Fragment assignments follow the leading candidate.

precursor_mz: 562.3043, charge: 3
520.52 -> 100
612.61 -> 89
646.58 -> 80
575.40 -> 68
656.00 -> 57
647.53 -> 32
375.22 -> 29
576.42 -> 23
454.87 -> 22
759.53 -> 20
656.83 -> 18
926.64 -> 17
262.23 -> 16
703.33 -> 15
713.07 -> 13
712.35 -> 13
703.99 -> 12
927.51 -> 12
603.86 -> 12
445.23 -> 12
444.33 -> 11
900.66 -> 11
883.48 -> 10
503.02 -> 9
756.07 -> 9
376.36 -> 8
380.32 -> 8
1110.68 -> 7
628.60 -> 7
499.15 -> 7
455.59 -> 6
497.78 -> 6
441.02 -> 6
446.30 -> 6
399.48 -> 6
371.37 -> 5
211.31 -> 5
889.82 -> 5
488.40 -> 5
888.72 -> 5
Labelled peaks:
y2	262.23
y3	375.22
y5	575.40
y6	646.58
y7	759.53
y7 2+	380.32
y8	888.72
y9 2+	488.40
b7 2+	399.48
b9 2+	520.52
b10	1110.68
b11 2+	612.61
b12 2+	656.00
b13 2+	712.35
y4-H2O	444.33
y7-H2O 2+	371.37
b8-H2O 2+	454.87
y8 2+ or y4-NH3	445.23
b14 2+ or y14-H2O 2+	756.07
y3 M+1	376.36
y5 M+1	576.42
y6 M+1	647.53
Hits:
- RPLNNN[Deamidated]SEIALSLSR: very low, 35%
- RPLNN[Deamidated]NSEIALSLSR: very low, 35%
- RPLN[Deamidated]NNSEIALSLSR: very low, 30%
Localization is not certain.
Organism: Homo sapiens
Precursor neutral mass: 1683.891 Da

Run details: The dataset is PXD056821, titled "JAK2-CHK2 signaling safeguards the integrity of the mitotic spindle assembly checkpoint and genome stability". The biological material was derived from Homo sapiens. Sample details: strain: HEK293T; material: anti-myc immunoprecipitate from cell lysate; treatment: untreated; medium: DMEM with 10% fetal bovine serum; extract: anti-myc immunoprecipitation. The data come from LTQ Orbitrap Elite. MS2 resolution: low (0.5 m/z tolerance).